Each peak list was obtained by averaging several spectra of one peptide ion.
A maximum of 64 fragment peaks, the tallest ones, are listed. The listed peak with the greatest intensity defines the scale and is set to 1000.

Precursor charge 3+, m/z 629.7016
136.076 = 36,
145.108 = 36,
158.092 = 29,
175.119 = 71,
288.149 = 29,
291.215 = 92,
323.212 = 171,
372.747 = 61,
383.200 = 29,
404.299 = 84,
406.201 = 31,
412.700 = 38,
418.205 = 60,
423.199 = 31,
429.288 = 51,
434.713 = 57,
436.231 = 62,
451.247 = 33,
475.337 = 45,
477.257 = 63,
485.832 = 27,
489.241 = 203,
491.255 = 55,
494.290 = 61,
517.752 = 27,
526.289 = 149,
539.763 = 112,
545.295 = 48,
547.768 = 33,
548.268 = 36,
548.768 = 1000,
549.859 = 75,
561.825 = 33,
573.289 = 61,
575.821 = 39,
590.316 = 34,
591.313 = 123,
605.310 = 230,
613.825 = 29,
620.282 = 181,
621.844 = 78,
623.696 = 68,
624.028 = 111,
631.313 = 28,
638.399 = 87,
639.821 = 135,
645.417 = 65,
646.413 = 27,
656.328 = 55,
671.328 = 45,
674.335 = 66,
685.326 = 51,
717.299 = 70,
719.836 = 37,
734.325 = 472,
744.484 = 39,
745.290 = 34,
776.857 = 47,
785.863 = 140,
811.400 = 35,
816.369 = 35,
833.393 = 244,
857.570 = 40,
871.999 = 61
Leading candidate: [iTRAQ4plex]-LK[iTRAQ4plex]DVLLQVDDERR, probability 0.99
Elemental formula: C76[13C]6H143N23[15N]2O25
Explained intensity: 17%
Peak annotations:
175.119 y1
288.149 y4++
621.844 y10++
645.417 b3
323.212 b3++
744.484 b4
372.747 b4++
857.570 b5
429.288 b5++
485.832 b6++
549.859 b7++
158.092 y1-NH3
623.696 precursor-H2O+++
624.028 precursor-NH3+++
145.108 whole tag
646.413 b3 13C

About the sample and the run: The sample comes from Plasmodium falciparum. Tandem mass spectra were obtained by HCD.